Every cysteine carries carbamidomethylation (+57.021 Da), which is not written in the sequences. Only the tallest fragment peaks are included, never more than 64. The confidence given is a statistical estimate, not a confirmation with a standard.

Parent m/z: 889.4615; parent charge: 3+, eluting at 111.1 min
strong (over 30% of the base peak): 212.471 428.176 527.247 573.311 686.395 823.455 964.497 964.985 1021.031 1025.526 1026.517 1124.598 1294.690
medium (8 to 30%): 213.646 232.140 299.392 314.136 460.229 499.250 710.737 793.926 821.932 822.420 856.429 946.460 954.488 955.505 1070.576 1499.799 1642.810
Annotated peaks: 823.455 -> y7; 1025.526 -> y9; 573.311 -> y5; 527.247 -> b5; 1124.598 -> y10; 1021.031 -> y19²⁺; 964.497 -> y18²⁺; 428.176 -> int(PSEN); 686.395 -> y6; 1294.690 -> y11; 954.488 -> y8; 955.505 -> y18-H2O²⁺; 499.250 -> a5; 1070.576 -> y20²⁺; 460.229 -> y4; 821.932 -> y15²⁺; 314.136 -> int(PSE); 232.140 -> y2
ID: VPSENVLGEVGSGFK[Acetyl]VAMHILNNGR (confident, 99%)
Modified residues: acetylation on K15
Formula: C116H188N34O36S
Precursor mass error: -0.7 ppm
Explained intensity: 66%
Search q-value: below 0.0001
Species: Homo sapiens
Neutral mass: 2665.363 Da
Order not fixed by the main ion series: V1-N5, G8-V10, G11-F14, G24-R25

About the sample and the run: In terms of species, the sample is from Homo sapiens. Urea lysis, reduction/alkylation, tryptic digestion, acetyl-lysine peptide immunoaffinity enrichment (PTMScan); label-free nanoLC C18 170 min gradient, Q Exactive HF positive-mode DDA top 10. Conditions of this sample: strain: SGBS; material: differentiating adipocytes (cells); treatment: adipogenic differentiation; extract: acetyl-lysine immunoaffinity enriched peptides. Proteolysis was carried out with trypsin. These spectra were measured on Q Exactive HF.